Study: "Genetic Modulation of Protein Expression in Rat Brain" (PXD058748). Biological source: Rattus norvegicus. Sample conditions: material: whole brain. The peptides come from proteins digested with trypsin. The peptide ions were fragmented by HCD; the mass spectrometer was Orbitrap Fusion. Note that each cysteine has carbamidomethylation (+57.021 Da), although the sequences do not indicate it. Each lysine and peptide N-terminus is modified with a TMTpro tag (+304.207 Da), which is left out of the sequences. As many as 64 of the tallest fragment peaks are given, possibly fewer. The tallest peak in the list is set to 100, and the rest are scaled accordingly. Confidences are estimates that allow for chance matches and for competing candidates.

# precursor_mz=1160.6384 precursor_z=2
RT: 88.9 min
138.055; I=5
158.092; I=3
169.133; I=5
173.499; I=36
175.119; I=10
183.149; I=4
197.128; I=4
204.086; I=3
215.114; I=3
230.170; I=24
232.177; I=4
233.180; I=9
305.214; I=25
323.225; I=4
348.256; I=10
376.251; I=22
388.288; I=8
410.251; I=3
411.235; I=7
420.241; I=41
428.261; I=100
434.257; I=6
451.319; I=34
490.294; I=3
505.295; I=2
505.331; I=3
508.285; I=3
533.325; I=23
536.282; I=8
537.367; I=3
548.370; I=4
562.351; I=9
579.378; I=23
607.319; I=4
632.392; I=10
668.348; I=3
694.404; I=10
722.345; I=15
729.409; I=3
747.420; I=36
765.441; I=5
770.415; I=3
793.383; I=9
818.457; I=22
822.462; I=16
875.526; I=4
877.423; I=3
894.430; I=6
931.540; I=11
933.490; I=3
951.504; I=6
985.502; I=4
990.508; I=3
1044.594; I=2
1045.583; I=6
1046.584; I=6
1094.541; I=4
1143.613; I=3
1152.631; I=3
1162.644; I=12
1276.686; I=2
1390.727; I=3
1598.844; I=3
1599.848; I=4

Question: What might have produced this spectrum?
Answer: DIVDALNNPLEGADQK (99%)

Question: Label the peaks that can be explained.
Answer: cleaved tag = 305.214; b1 = 420.241; y1 = 451.319; a2 = 505.331; b2 = 533.325; y2-NH3 = 562.351; y2 = 579.378; b3 = 632.392; y3 = 694.404; b4-H2O = 729.409; b4 = 747.420; y4 = 765.441; b5 = 818.457; y5 = 822.462; b6 = 931.540; y6-H2O = 933.490; y6 = 951.504; b7 = 1045.583; y7-H2O = 1046.584
Likely co-fragmented peptide: ACADATLSQITNNIDPVGR [z=2] - y1 = 175.119; y4 = 428.261; b2 = 536.282; b3 = 607.319; b4 = 722.345; y7 = 770.415; b5 = 793.383; b6 = 894.430; y9 = 985.502; b8 = 1094.541; y15 = 1598.844